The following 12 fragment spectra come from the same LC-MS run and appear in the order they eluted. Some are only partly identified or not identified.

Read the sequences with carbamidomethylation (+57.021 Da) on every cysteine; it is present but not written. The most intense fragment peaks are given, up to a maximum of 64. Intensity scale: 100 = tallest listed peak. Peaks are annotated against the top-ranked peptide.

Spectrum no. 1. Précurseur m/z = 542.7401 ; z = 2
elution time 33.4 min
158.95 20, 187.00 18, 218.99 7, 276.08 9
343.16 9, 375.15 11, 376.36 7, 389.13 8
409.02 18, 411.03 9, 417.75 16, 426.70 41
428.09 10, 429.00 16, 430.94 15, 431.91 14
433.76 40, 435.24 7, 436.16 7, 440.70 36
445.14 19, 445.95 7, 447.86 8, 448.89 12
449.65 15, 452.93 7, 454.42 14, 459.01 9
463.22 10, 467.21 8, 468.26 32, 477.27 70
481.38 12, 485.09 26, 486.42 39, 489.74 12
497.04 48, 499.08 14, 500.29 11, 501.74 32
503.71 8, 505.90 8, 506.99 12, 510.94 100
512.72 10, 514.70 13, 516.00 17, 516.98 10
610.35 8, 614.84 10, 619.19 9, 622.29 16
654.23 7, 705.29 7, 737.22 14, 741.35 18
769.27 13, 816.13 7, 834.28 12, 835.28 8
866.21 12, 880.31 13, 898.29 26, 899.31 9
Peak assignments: none
Likeliest peptide: no reliable match

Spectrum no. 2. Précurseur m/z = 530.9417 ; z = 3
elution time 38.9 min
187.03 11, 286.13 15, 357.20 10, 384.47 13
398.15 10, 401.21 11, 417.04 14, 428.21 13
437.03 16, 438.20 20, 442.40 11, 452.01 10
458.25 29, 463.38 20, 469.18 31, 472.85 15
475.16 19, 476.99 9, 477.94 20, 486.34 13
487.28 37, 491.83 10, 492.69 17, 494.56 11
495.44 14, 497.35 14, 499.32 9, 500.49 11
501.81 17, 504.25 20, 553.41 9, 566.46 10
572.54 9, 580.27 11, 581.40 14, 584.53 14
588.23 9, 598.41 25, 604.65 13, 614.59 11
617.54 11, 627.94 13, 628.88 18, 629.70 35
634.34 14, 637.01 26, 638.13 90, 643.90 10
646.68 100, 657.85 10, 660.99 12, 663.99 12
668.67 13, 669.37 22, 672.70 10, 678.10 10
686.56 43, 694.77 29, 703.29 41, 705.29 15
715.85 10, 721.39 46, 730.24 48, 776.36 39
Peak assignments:
646.68 → y13++
703.29 → y14++ +I
469.18 → y14+++
187.03 → b2 +DA
357.20 → b4 +IG
463.38 → b9++
491.83 → b10++ +G
584.53 → b12++ +GQ
657.85 → b13++ +F
686.56 → b14++ +G
730.24 → b15++ +S
487.28 → b15+++
Likeliest peptide: DAIGKARGRGGQFGSN [confident, 99%]

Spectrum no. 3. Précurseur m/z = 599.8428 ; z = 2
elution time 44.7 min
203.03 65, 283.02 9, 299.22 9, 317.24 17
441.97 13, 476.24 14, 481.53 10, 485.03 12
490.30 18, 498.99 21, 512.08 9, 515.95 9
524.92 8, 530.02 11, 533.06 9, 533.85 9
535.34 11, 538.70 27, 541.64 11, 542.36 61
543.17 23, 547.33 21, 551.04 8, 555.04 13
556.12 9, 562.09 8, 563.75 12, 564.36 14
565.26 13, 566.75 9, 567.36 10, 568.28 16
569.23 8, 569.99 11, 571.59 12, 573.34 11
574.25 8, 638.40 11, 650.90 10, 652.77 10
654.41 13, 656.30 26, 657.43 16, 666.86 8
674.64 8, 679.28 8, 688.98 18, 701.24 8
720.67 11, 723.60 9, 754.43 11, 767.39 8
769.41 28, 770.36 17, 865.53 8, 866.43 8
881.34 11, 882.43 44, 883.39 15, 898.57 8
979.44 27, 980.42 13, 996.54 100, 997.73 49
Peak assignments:
203.03 → y2 +PS
770.36 → y7
898.57 → y8 +K
542.36 → y10++ +GK
656.30 → b6
769.41 → b7 +I
882.43 → b8 +L
996.54 → b9 +N
283.02 → b3-H2O
865.53 → b8-NH3
883.39 → b8 iso1
997.73 → b9 iso1
Likeliest peptide: DGKKQVILNPS [confident, 99%]

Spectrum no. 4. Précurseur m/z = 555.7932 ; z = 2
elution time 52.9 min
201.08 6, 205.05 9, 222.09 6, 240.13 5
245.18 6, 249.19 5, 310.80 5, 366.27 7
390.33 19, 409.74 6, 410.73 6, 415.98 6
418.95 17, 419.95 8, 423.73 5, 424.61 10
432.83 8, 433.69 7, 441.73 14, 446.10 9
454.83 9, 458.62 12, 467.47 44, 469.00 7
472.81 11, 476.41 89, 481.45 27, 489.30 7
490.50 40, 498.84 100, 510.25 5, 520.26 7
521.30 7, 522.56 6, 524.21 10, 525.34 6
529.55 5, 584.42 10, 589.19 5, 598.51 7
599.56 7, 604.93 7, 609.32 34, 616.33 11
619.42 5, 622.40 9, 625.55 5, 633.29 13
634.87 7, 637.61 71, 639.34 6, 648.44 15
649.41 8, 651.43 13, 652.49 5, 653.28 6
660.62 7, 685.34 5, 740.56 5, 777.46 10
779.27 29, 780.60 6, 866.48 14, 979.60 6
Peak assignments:
245.18 → y2 +LL
651.43 → y5 +RSY
779.27 → y6 +K
454.83 → y7++ +E
616.33 → b5
866.48 → b7 +SY
979.60 → b8 +L
490.50 → b8++
685.34 → b6-H2O
390.33 → y3-H2O or y6++
652.49 → y5 iso1
Likeliest peptide: DSEKRSYLL [confident, 98%]

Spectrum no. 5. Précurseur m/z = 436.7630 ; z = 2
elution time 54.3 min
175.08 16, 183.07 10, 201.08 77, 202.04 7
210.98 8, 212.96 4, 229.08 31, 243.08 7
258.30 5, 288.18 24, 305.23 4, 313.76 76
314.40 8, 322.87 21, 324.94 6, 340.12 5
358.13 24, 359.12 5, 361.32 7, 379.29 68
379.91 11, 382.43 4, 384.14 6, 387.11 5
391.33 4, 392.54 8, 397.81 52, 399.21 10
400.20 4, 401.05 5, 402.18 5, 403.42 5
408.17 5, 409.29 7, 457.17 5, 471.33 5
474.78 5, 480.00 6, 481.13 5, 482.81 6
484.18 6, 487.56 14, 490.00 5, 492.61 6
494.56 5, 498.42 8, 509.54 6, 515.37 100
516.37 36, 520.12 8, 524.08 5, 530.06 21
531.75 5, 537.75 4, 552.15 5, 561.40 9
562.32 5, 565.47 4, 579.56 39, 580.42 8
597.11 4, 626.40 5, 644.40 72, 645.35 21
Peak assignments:
175.08 → y1 +R
288.18 → y2 +I
515.37 → y4 +VK
644.40 → y5 +E
322.87 → y5++
379.29 → y6++ +L
229.08 → b2 +DL
358.13 → b3 +E
457.17 → b4 +V
399.21 → y3-NH3
498.42 → y4-NH3
626.40 → y5-H2O
340.12 → b3-H2O
201.08 → a2
359.12 → b3 iso1
516.37 → y4 iso1
645.35 → y5 iso1
Likeliest peptide: DLEVKIR [fairly confident, 95%]

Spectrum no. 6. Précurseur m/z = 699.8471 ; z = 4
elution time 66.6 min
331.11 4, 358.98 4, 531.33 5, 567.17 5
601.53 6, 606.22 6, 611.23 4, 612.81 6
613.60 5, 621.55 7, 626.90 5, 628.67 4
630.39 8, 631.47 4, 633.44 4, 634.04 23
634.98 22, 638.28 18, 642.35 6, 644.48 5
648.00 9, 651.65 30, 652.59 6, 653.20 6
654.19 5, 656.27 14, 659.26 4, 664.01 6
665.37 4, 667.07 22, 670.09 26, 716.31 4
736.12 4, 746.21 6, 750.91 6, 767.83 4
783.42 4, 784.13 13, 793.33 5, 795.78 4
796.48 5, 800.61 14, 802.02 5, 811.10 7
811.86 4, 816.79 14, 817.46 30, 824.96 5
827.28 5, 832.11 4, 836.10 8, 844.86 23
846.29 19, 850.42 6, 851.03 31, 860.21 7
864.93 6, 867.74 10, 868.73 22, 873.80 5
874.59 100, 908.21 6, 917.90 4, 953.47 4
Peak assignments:
868.73 → y18++
716.31 → b6
816.79 → b23+++
Likeliest peptide: DKHYGDPTFASSGVKRGEGLM[+15.9949]VVTATG [fairly confident, 95%]

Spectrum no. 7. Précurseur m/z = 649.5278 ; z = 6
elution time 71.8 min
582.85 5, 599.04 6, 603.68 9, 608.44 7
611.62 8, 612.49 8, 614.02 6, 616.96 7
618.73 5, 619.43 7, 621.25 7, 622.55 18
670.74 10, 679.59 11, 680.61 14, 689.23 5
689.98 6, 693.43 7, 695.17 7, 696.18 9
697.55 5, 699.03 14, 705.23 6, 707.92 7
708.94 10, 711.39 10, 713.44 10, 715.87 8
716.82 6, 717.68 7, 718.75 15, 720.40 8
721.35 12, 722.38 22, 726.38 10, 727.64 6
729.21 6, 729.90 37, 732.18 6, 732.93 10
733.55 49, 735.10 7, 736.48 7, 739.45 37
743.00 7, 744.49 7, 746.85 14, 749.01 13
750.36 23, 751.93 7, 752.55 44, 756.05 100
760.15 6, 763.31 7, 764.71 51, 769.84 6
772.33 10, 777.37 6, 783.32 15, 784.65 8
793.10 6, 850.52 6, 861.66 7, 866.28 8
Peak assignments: none
Likeliest peptide: unidentified

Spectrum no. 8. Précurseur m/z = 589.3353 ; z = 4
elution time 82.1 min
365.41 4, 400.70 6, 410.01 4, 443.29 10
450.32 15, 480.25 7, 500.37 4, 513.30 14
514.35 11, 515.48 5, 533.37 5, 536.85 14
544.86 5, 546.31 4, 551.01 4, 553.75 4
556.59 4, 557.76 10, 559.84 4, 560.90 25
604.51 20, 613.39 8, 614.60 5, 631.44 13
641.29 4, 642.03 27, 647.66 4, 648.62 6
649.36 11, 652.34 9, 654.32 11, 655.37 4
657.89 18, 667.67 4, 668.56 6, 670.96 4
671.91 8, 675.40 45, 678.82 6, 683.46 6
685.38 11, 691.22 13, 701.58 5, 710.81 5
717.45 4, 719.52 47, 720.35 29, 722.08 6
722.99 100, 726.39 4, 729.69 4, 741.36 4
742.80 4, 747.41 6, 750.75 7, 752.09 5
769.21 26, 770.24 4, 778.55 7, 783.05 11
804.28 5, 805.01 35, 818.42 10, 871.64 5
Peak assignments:
443.29 → y5
613.39 → y7 +VA
691.22 → y14++
719.52 → y15++ +G
769.21 → y16++ +V
513.30 → y16+++
536.85 → y17+++ +A
747.41 → b6
818.42 → b7 +A
657.89 → b12++
Likeliest peptide: DM[+15.9949]RQTVAVGVIKAVEKVAPGAAK [fairly confident, 90%]

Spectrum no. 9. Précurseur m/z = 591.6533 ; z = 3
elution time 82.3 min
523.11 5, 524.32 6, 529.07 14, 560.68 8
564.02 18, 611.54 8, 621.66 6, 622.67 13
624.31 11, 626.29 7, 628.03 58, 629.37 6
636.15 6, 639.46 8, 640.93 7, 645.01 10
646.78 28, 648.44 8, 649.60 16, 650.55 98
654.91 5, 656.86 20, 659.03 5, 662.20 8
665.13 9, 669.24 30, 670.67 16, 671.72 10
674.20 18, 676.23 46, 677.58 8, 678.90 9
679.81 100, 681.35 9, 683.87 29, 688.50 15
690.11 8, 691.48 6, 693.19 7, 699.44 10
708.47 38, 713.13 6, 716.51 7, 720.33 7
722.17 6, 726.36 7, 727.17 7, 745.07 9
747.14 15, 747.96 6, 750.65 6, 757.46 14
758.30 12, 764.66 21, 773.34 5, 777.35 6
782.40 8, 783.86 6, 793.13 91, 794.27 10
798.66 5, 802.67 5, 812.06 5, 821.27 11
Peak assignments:
622.67 → b12++
764.66 → b15++ +GNL
793.13 → b16++ +G
Likeliest peptide: DAAMTRLGATRVGNLGLG [leaning, 75%]; or something else [doubtful, 25%]

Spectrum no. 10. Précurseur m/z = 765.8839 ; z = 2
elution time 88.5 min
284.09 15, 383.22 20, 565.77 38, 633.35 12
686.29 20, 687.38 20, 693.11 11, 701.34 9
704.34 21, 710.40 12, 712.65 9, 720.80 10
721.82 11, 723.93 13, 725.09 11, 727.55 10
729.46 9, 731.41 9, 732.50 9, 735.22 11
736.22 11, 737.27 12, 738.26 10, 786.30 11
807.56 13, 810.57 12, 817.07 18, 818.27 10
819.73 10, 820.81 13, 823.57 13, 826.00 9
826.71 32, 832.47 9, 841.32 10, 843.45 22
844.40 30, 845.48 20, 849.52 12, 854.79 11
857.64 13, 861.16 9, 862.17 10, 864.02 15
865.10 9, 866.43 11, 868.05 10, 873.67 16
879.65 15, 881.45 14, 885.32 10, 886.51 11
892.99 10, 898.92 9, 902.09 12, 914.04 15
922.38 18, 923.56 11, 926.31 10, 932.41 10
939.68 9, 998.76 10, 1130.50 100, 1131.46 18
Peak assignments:
633.35 → y5
704.34 → y6 +A
932.41 → y8 +DI
1130.50 → y10 +PT
565.77 → y10++
284.09 → b3-H2O
383.22 → b4-H2O
686.29 → y6-H2O or a7
1131.46 → y10 iso1
Likeliest peptide: DVSVPTDIANACIR [fairly confident, 90%]

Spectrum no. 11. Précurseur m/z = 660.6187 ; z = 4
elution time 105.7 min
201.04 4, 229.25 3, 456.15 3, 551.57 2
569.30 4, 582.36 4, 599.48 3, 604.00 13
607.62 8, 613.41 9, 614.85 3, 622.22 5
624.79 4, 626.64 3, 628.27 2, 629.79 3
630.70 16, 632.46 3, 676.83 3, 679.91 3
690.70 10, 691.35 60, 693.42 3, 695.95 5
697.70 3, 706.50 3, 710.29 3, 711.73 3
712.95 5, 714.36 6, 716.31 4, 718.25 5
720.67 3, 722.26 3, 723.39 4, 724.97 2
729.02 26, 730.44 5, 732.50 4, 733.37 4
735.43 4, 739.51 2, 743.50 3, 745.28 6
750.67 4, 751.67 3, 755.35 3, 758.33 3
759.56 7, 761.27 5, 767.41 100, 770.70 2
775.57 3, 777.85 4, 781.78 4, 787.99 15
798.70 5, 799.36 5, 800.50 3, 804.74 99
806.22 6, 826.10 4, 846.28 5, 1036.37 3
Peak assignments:
826.10 → y15++
613.41 → y17+++ +GE
691.35 → y19+++ +SF
729.02 → y20+++ +I
804.74 → y22+++ +IN
229.25 → b2 +DI
456.15 → b4 +IN
569.30 → b5 +I
Likeliest peptide: DIINISFGEDAGIPNKGRVIELLR [tentative, 55%]; or LDRKIELADGKGKLFEVNKGFVY [doubtful, 10%]; or something else [doubtful, 35%]
Different peptides fit this precursor.

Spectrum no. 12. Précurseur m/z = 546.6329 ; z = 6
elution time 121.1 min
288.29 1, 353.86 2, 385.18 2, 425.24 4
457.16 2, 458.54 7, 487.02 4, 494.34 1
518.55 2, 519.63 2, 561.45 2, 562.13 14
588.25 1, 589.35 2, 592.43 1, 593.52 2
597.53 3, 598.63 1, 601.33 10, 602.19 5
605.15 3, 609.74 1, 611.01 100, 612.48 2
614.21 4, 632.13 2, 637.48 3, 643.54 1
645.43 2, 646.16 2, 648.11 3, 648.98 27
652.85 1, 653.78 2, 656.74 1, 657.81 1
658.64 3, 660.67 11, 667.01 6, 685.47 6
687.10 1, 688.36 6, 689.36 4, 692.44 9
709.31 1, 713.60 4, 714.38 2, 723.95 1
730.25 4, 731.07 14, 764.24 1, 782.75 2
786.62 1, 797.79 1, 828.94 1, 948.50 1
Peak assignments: none
Likeliest peptide: no reliable match

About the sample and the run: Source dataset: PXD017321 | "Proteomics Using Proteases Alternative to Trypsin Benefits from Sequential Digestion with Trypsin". Sample: Schizosaccharomyces pombe OY26. Experimental condition: strain: oy26; material: whole cell lysate; extract: in-gel digest with AspN. Proteolysis: Asp-N. The peptide ions were fragmented by CID; the mass spectrometer was LTQ Orbitrap Elite. Expect fragment mass errors of up to 0.5 m/z.